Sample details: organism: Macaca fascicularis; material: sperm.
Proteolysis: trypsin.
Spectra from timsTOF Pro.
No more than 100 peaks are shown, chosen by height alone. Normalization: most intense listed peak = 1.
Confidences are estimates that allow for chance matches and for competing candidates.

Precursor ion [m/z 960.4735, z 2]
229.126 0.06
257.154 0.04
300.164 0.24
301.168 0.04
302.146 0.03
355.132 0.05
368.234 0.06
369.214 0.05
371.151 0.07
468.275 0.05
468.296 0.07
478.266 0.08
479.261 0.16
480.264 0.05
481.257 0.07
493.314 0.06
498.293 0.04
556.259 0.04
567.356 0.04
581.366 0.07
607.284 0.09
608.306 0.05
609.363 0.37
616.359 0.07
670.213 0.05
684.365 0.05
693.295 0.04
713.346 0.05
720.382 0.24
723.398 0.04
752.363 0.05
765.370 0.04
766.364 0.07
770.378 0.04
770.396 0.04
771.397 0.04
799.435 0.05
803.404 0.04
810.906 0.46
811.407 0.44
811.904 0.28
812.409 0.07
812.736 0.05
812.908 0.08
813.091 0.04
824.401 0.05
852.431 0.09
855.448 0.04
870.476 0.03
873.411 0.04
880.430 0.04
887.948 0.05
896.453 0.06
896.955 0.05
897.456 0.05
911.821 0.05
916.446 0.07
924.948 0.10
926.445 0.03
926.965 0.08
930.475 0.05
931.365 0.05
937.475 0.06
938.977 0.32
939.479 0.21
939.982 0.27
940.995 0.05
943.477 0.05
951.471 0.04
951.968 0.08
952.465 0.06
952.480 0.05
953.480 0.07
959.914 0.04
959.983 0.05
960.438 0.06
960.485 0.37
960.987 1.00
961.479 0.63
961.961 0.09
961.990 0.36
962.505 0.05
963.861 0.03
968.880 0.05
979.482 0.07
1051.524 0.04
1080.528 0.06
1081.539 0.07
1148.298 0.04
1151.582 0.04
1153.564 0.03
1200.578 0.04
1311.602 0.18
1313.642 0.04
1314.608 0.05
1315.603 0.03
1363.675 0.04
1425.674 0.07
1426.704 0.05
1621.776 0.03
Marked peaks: 478.266 -> y4; 720.382 -> y6; 979.482 -> y8; 1080.528 -> y9; 1151.582 -> y10; 1311.602 -> y11; 810.906 -> y14^2+; 896.453 -> y15^2+; 300.164 -> b3; 609.363 -> b6; 1200.578 -> b11; 765.370 -> b14^2+; 887.948 -> y15-17^2+; 916.446 -> y16-17^2+; 479.261 -> b5-17; 752.363 -> b7-17; 1051.524 -> b10-18; 1425.674 -> b13-17; 713.346 -> b13-17^2+; 951.471 -> p-18^2+; 951.968 -> p-17^2+; 960.485 -> p^2+; 229.126 -> int. GK[Carbamyl]; 301.168 -> b3 isotope; 480.264 -> b5-17 isotope; 811.407 -> y14^2+ isotope; 811.904 -> y14^2+ 2nd isotope; 812.409 -> y14^2+ 3rd isotope; 896.955 -> y15^2+ isotope; 897.456 -> y15^2+ 2nd isotope; 952.465 -> p-17^2+ isotope; 1081.539 -> y9 isotope
Call: AGK[Carbamyl]PVIC[Carbamidomethyl]ATQMLESMIK (high)
Intensity explained: 40%; Order not fixed by the main ion series: A1-G2, P4-I6, Q10-M11, L12-E13, M15-K17